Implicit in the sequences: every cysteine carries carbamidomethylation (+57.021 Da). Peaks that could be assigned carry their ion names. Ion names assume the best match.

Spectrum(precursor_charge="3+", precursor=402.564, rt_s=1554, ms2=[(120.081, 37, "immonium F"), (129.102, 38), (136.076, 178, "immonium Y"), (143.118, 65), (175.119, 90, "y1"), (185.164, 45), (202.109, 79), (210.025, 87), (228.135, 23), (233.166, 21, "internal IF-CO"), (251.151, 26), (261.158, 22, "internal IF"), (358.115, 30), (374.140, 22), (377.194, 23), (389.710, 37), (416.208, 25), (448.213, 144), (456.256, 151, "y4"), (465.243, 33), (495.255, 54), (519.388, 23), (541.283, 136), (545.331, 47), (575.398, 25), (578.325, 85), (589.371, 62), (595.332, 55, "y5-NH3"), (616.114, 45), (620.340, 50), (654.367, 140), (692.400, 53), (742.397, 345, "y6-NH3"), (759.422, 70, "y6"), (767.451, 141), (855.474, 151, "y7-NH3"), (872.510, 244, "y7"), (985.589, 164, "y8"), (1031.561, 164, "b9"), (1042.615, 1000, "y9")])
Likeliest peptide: YGIIFRPSPR - 99%
PTMs: none; Monoisotopic mass: 1204.6717 Da; Explained intensity: 64%; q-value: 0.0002; Neutral mass: 1204.670 Da; Order not shown by the fragments: F5-R6, P7-P9

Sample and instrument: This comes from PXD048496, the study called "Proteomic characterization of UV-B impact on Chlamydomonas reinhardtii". Biological source: Chlamydomonas reinhardtii. Enzyme: trypsin. Instrument of acquisition: Q Exactive HF.